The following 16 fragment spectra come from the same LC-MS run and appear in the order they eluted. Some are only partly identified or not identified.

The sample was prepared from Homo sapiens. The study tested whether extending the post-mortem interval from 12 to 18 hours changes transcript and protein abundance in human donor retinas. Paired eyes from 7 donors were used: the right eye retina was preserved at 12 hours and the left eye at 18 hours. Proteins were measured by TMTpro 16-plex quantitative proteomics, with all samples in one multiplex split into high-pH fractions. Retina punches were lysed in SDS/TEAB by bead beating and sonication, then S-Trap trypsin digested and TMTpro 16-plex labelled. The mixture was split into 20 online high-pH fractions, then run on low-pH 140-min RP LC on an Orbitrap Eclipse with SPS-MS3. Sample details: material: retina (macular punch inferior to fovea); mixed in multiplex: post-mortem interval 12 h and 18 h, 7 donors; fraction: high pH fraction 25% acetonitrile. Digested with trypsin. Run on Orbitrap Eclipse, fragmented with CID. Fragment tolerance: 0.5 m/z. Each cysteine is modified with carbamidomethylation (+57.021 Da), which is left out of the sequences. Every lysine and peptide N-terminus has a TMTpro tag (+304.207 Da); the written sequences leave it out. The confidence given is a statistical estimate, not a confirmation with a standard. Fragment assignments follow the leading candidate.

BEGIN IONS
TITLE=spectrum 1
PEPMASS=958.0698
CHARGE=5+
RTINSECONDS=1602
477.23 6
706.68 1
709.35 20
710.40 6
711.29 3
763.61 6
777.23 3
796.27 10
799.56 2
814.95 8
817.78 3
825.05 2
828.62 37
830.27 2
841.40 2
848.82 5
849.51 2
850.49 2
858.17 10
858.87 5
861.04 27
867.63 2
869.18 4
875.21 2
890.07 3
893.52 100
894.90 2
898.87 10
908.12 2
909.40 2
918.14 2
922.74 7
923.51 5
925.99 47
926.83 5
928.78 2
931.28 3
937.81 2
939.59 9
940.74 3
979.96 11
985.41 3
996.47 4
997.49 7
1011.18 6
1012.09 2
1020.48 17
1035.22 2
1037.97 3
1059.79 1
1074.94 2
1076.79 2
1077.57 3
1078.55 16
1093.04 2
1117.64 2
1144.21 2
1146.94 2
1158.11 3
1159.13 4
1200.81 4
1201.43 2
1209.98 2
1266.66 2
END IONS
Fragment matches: -
ID: unassigned

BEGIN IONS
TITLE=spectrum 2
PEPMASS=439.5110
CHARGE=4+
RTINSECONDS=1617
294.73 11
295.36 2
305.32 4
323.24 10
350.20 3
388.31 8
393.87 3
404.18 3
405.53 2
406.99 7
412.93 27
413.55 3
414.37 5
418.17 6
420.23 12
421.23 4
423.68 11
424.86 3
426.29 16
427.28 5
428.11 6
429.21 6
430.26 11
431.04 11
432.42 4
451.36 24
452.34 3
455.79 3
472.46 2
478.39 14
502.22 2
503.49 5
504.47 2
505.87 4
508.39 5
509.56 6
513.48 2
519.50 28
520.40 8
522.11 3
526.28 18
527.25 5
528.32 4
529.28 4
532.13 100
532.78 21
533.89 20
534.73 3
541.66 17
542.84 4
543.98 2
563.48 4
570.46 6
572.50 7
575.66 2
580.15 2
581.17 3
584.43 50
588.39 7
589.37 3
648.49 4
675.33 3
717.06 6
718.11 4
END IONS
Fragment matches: -
ID: unknown

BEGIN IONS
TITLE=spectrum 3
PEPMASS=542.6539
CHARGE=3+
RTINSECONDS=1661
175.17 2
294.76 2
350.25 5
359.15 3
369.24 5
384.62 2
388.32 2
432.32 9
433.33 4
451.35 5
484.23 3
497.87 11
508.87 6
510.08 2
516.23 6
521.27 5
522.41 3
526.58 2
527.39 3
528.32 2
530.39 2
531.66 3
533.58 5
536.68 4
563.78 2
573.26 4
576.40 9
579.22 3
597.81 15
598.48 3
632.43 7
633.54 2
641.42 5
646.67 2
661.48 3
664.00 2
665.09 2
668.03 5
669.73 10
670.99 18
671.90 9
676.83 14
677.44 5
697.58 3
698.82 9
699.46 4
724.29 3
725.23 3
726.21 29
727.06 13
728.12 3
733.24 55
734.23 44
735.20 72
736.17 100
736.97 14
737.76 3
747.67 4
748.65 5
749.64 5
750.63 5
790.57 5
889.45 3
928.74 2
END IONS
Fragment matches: y4 = 432.32; y8 = 889.45; b3^2+ +KQE = 497.87; b4^2+ +A = 533.58; b5^2+ +E = 597.81; b6^2+ +S = 641.42; b7^2+ +A = 676.83; b8^2+ +V = 726.21
ID: KQEAESAVR [high]
Explained intensity: 15%; Bonds covered: 7 of 8

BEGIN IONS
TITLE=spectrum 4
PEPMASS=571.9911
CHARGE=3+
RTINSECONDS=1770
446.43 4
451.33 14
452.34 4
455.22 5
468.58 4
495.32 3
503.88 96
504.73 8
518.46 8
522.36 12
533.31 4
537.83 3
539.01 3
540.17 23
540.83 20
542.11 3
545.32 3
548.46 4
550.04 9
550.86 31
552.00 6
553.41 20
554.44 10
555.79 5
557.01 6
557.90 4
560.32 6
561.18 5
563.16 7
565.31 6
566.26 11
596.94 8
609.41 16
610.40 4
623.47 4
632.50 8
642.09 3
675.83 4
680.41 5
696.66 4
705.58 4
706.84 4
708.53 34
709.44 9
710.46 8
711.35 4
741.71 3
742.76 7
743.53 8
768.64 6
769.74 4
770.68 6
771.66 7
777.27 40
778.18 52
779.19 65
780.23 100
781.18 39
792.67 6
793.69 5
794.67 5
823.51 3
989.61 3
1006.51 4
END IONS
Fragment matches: y1 +K = 451.33; y2 +A = 522.36; y3 +S = 609.41; y4 +V = 708.53; y5 +D = 823.51; b6 = 1006.51; b6^2+ = 503.88; b7^2+ +V = 553.41; b8^2+ +S = 596.94; prec-H2O^3+ = 566.26; y1 iso1 = 452.34; y3 iso1 = 610.40; y4 iso1 = 709.44
ID: RNNMADVSAK [low]

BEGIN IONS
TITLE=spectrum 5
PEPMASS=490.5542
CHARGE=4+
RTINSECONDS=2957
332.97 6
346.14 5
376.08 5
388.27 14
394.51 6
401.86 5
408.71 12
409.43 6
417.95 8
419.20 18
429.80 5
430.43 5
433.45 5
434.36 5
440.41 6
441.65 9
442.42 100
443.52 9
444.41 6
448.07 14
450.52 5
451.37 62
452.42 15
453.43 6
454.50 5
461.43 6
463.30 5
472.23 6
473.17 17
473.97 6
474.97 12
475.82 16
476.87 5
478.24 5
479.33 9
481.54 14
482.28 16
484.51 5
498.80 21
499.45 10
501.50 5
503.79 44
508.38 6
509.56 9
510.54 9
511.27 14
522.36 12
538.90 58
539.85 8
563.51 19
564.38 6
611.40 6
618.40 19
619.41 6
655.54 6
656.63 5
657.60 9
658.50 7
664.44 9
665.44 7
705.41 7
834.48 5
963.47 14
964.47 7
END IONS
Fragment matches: y1 +K = 451.37; y2^2+ +K = 442.42; y4^2+ +EI = 563.51; y5^3+ +E = 419.20; y6^3+ +S = 448.07; y8^3+ +AL = 509.56; b3 +EAL = 618.40; b4 +S = 705.41; b5 +E = 834.48; b6 +E = 963.47; b6^2+ = 482.28; b7^2+ +I = 538.90; b5-H2O^2+ = 408.71; y1 iso1 = 452.42; b3 iso1 = 619.41; b6 iso1 = 964.47
ID: EALSEEIKK [high]
Explained intensity: 48%; Bonds covered: 7 of 8

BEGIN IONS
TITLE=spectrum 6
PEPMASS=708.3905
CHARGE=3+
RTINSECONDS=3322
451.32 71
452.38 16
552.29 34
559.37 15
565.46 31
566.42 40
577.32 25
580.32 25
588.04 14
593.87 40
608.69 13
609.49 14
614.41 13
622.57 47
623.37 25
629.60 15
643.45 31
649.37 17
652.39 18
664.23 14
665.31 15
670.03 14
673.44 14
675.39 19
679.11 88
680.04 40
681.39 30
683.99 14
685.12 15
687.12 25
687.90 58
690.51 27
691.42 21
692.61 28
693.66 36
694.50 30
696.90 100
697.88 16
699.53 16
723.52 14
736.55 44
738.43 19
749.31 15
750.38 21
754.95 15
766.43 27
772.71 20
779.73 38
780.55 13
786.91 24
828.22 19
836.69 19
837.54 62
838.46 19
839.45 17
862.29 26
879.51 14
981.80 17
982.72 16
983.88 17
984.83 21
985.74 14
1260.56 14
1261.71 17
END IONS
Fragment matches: -
ID: none found

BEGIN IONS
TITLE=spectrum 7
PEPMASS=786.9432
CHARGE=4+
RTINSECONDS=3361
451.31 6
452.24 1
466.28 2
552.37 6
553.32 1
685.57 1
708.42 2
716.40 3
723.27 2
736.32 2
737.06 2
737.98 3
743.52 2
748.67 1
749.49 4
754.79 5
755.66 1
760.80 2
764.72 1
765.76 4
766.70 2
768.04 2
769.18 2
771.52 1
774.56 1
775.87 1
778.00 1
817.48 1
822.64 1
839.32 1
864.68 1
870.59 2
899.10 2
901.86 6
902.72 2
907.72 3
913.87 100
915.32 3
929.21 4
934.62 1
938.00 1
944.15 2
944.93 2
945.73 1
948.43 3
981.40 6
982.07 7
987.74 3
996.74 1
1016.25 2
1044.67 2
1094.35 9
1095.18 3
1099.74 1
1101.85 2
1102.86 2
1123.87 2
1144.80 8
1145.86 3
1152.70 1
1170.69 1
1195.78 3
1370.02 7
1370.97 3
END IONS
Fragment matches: -
ID: no confident match

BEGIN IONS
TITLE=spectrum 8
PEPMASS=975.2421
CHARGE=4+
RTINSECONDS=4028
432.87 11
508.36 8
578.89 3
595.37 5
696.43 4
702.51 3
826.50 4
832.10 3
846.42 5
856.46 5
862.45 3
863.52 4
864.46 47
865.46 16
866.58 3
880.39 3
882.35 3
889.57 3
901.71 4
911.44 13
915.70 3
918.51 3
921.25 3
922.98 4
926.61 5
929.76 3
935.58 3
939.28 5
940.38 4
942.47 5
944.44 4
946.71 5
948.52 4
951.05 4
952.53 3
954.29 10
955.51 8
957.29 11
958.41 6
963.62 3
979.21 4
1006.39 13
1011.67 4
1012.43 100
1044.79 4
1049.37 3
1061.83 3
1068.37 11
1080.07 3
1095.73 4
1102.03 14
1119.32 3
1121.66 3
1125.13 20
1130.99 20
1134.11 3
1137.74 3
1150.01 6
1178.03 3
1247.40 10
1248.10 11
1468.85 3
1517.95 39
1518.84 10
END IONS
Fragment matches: y2 +GK = 508.36; y3 +S = 595.37; y4 +T = 696.43; y6 +PA = 864.46; y6^2+ = 432.87; y7 +V = 963.62; y9 +SA = 1121.66; y21^2+ = 1125.13; b7^2+ = 578.89; b14^2+ = 889.57; b21^2+ = 1247.40; b27^2+ = 1517.95; b16-H2O^2+ = 957.29; b19-H2O^2+ = 1130.99; y6 iso1 = 865.46
ID: FHTSTYDLPGPEGAGPFEASQPADSAVPATSGK [high]
Explained intensity: 38%; Bonds covered: 10 of 32

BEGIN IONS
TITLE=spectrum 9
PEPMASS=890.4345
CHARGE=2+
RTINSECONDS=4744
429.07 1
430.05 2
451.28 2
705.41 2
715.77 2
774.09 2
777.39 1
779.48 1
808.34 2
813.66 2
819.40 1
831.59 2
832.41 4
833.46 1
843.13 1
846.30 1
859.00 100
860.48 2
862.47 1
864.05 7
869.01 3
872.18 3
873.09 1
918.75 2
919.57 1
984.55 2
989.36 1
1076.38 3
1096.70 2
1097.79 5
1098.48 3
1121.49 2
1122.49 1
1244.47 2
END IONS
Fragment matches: -
ID: none found

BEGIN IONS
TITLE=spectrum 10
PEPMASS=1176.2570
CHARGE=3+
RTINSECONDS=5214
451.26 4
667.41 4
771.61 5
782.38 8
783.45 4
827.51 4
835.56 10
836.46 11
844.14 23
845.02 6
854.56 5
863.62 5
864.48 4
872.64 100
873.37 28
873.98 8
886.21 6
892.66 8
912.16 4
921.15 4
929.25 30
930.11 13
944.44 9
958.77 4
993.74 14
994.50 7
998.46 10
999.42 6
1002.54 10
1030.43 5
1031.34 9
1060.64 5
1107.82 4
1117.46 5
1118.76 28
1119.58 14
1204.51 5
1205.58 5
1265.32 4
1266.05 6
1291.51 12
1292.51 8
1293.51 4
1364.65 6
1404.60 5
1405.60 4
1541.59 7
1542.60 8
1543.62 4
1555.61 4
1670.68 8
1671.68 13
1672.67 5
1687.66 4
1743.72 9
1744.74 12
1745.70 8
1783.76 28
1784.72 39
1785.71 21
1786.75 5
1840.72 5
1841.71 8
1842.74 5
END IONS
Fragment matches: y1 +K = 451.26; y3 +SE = 667.41; y4 +D = 782.38; y6 +TF = 1030.43; y7 +S = 1117.46; y8 +S = 1204.51; y9 +S = 1291.51; y10 +L = 1404.60; y13^2+ +PGQ = 844.14; y14 +G = 1743.72; y14^2+ = 872.64; y16^2+ +EI = 993.74; y21^2+ = 1265.32; y26^2+ = 1555.61; b6 = 998.46; b11 = 1541.59; b12 +E = 1670.68; b13 +I = 1783.76; b14 +G = 1840.72; b18^2+ = 1118.76; y5 or y15^2+ = 929.25; y4 iso1 = 783.45; b6 iso1 = 999.42; y9 iso1 = 1292.51; y10 iso1 = 1405.60; b11 iso1 = 1542.60; b13 iso1 = 1784.72
ID: ISENSYSLDDLEIGPGQLSSSTFDSEK [very high]
Explained intensity: 58%; Bonds covered: 14 of 26

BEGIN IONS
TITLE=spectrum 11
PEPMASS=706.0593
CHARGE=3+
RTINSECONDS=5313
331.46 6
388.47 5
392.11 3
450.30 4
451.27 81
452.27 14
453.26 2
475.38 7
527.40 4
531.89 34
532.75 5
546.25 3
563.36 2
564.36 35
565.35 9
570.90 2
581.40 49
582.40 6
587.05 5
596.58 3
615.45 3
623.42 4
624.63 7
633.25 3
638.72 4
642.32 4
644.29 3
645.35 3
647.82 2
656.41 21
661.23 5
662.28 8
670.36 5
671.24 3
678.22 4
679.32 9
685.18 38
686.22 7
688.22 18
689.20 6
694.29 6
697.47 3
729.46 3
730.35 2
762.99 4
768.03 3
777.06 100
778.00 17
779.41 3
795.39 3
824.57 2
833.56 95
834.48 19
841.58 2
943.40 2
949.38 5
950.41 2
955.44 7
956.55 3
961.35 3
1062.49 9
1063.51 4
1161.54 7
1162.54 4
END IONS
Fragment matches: y1 +K = 451.27; y2 +L = 564.36; y5 +DEF = 955.44; b6 = 949.38; b7 +L = 1062.49; b7^2+ = 531.89; b8 +V = 1161.54; b8^2+ = 581.40; b11^2+ +DEF = 777.06; b12^2+ +L = 833.56; y1 iso1 = 452.27; y2 iso1 = 565.35; b6 iso1 = 950.41; y5 iso1 = 956.55; b7 iso1 = 1063.51; b8 iso1 = 1162.54
ID: ACANDLLVDEFLK [high]
Explained intensity: 61%; Bonds covered: 5 of 12

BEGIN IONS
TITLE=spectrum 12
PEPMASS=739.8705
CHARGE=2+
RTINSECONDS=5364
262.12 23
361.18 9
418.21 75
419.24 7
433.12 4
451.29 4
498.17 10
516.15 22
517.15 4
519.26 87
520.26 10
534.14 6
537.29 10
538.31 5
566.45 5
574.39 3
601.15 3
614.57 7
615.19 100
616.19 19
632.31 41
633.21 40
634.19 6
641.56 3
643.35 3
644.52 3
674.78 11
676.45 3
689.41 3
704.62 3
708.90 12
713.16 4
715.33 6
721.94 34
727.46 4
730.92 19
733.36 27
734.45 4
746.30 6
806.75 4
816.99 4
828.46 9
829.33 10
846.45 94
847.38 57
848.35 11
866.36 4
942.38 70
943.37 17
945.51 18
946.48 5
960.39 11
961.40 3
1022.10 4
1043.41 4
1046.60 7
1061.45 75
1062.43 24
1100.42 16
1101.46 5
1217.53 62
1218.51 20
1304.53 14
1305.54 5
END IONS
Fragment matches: -
ID: no reliable match

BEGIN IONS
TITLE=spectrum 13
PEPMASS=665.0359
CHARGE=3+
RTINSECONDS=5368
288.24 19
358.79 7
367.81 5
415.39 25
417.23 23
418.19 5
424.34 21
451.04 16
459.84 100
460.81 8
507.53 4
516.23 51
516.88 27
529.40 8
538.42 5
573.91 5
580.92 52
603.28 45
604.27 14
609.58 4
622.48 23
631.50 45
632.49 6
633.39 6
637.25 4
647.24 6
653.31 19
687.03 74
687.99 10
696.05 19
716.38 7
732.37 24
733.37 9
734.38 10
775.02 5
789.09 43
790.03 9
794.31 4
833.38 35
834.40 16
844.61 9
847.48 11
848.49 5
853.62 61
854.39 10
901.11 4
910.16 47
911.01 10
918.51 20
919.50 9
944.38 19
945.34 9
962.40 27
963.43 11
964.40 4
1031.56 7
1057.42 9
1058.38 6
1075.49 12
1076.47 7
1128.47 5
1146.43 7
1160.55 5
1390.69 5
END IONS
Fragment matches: y2 +LR = 288.24; y3 +E = 417.23; y4 +W = 603.28; y5 +E = 732.37; y6 +T = 833.38; y7 +E = 962.40; y8 +L = 1075.49; y8^2+ = 538.42; y9 +A = 1146.43; y9^2+ = 573.91; b3 +SLQ = 633.39; b4 +T = 734.38; b5 +L = 847.48; b5^2+ = 424.34; b6 +A = 918.51; b6^2+ = 459.84; b7 +L = 1031.56; b7^2+ = 516.23; b8 +E = 1160.55; b8^2+ = 580.92; b9^2+ +T = 631.50; b10 +E = 1390.69; b10^2+ = 696.05; b11^2+ +W = 789.09; b12^2+ +E = 853.62; b13^2+ +L = 910.16; y7-H2O = 944.38; y8-H2O^2+ = 529.40; y9-H2O = 1128.47; b4-H2O = 716.38; b7-H2O^2+ = 507.53; b9-H2O^2+ = 622.48; b10-H2O^2+ = 687.03; b12-H2O^2+ = 844.61; b13-H2O^2+ = 901.11; y3 iso1 = 418.19; y4 iso1 = 604.27; y5 iso1 = 733.37; y6 iso1 = 834.40; b5 iso1 = 848.49; b6 iso1 = 919.50; y7-H2O iso1 = 945.34; y7 iso1 = 963.43; y8 iso1 = 1076.47
ID: SLQTLALETEWELR [very high]
Explained intensity: 83%; Bonds covered: 11 of 13

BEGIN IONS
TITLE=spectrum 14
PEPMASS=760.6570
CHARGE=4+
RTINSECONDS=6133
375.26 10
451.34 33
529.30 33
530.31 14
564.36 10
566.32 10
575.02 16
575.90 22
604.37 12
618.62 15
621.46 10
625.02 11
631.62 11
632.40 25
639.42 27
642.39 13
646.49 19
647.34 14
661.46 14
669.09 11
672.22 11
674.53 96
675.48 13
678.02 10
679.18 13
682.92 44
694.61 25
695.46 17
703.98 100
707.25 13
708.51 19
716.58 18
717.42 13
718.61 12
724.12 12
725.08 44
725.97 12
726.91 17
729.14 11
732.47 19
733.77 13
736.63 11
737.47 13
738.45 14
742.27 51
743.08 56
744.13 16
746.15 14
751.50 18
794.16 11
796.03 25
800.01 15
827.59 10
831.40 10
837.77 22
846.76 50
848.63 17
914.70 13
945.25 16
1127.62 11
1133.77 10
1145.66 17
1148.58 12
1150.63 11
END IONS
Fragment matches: -
ID: no confident match

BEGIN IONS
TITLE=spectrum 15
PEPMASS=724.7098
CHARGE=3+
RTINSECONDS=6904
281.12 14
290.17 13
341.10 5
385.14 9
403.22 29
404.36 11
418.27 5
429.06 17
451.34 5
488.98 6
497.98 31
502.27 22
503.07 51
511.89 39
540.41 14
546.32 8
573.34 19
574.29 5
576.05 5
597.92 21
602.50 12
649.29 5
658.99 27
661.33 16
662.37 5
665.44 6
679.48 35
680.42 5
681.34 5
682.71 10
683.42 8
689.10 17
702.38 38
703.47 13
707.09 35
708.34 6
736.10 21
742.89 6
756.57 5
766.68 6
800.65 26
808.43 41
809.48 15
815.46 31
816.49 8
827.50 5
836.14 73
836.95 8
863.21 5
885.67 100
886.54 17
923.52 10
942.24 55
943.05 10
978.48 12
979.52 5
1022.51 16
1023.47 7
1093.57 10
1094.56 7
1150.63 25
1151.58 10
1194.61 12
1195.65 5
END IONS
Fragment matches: y2 +DR = 290.17; y3 +L = 403.22; y4 +V = 502.27; y5 +A = 573.34; y6 +E = 702.38; y7 +I = 815.46; y8 +Y = 978.48; y9 +D = 1093.57; y10 +G = 1150.63; y10^2+ = 576.05; y12^2+ +NV = 682.71; b1 +L = 418.27; b2 +Q = 546.32; b3 +D = 661.33; b4 +F = 808.43; y3-H2O = 385.14; y3 iso1 = 404.36; y5 iso1 = 574.29; b3 iso1 = 662.37; y6 iso1 = 703.47; b4 iso1 = 809.48; y7 iso1 = 816.49; y8 iso1 = 979.52; y9 iso1 = 1094.56; y10 iso1 = 1151.58
ID: LQDFNVGDYIEAVLDR via the M+1 peak [high]
Explained intensity: 33%; Bonds covered: 13 of 15

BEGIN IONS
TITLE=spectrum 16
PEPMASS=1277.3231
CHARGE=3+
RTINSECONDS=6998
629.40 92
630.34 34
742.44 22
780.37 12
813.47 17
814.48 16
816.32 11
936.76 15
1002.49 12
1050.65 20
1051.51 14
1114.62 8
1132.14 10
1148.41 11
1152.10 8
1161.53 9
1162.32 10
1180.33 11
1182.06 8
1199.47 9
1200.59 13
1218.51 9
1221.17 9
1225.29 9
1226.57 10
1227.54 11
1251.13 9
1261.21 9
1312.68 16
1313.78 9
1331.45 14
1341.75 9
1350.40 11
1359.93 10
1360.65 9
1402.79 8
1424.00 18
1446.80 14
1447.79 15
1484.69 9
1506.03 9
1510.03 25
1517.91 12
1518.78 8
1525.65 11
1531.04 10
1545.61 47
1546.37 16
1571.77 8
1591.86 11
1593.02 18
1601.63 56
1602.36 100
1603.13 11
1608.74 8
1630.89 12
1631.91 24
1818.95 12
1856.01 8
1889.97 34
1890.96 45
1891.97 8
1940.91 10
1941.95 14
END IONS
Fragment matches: y5 = 629.40; y6 +L = 742.44; y7 +A = 813.47; y10 +SDV = 1114.62; y17 = 1940.91; y26^2+ = 1341.75; b12 = 1446.80; b13 +A = 1517.91; b14 +L = 1630.89; b16 +ST = 1818.95; b17 +A = 1889.97; b29^2+ = 1601.63; b17-H2O^2+ = 936.76; y5 iso1 = 630.34; b12 iso1 = 1447.79; b13 iso1 = 1518.78; b17 iso1 = 1890.96; y17 iso1 = 1941.95
ID: VGLCLDDAGAGLALSTAPALEETWSDVALPELDR [high]
Explained intensity: 40%; Bonds covered: 10 of 33